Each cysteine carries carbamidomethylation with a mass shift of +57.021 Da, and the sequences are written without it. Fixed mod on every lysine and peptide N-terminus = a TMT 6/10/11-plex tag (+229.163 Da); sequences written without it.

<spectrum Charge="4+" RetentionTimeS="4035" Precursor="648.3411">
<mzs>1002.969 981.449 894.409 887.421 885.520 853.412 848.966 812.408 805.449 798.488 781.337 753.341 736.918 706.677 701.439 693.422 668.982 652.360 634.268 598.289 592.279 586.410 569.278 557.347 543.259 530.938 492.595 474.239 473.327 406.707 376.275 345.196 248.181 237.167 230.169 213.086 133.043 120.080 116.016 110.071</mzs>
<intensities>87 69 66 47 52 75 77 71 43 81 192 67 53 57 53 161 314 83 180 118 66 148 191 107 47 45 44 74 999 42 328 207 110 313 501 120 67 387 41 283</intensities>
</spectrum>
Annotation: 376.275 (y1), 473.327 (y2), 237.167 (y2^2), 586.410 (y3), 701.439 (y4), 798.488 (y5), 885.520 (y6), 736.918 (y9^2), 805.449 (y10^2), 848.966 (y11^2), 345.196 (b1), 474.239 (b2), 634.268 (b3), 781.337 (b4), 981.449 (b6), 492.595 (b8^3), 530.938 (b9^3), 853.412 (b10^2), 569.278 (b10^3), 598.289 (b11^3), 1002.969 (b13^2), 668.982 (b13^3), 706.677 (b14^3), 753.341 (a4), 213.086 (int(PD)), 110.071 (imm H), 120.080 (imm F), 133.043 (imm C(cam)), 230.169 (tag ion)
Suggested sequence: N[Deamidated]ECFLSHKDDSPDLPK (99%)
Modifications: deamidation on N1 | Elemental formula: C105[13C]12H183N24[15N]3O36S | Precursor mass error: -0.0 ppm | Bond coverage: 15 of 15 | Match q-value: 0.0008 | Protein match: Albumin (ALB, P02769) | Location: 123-138 | Observed mass: 2589.335 Da | Order not shown by the fragments: none

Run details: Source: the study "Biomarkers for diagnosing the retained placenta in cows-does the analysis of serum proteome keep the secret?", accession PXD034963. The sample under study is from Bos taurus. Sample conditions: material: serum; time: 12-24 h after calving; mixed groups: retained placenta and physiologic puerperium samples plus pooled internal standard. Peptides were generated by digestion with trypsin. Instrument used: Q Exactive.